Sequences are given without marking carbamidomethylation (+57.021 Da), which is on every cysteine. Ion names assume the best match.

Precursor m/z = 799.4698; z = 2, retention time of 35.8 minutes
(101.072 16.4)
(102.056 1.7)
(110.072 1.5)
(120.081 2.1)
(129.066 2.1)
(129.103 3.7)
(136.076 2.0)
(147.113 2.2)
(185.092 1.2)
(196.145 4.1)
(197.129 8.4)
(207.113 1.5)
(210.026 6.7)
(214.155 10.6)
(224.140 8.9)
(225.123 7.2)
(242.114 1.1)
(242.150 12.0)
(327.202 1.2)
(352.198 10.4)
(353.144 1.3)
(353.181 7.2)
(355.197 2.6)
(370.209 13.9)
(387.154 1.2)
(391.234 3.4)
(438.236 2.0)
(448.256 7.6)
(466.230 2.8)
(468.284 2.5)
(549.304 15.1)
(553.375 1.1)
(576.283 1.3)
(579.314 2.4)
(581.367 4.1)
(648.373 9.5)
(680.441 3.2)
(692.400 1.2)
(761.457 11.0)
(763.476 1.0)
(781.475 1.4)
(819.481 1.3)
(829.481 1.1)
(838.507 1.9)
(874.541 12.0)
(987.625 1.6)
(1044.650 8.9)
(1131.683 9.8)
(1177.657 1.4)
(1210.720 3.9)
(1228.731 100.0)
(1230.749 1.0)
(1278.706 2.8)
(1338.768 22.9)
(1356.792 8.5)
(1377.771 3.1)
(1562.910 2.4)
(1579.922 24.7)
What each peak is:
m/z 147.11: y1 +K
m/z 391.23: y3 +PF
m/z 448.26: y4 +G
m/z 549.30: y5 +T
m/z 648.37: y6 +V
m/z 761.46: y7 +L
m/z 874.54: y8 +L
m/z 987.63: y9 +L
m/z 1044.65: y10 +G
m/z 1131.68: y11 +S
m/z 1228.73: y12 +P
m/z 1356.79: y13 +Q
m/z 242.15: b2 +QL
m/z 370.21: b3 +Q
m/z 129.10: y1-H2O
m/z 1210.72: y12-H2O
m/z 224.14: b2-H2O
m/z 225.12: b2-NH3
m/z 352.20: b3-H2O
m/z 353.18: b3-NH3
m/z 819.48: b8-H2O
m/z 101.07: a1
m/z 214.16: a2
m/z 185.09: internal-PS
m/z 242.11: internal-PSG
m/z 355.20: internal-PSGL
m/z 468.28: internal-PSGLL
m/z 581.37: internal-PSGLLL
m/z 120.08: Imm-F
Candidates:
- QLQPSGLLLVTGPFK (99%)
Error: +0.7 ppm
Share of listed intensity explained: 73%
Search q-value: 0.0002
Source protein: Large ribosomal subunit protein eL6 (ACA1_369520, L8GY75)
Protein positions: 122-136
Species: Acanthamoeba castellanii

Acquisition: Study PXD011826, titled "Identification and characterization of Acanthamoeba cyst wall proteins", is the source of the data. The specimen is from Acanthamoeba castellanii str. Neff. Sample conditions: strain: Neff; material: purified mature cyst walls. Cleaved with trypsin.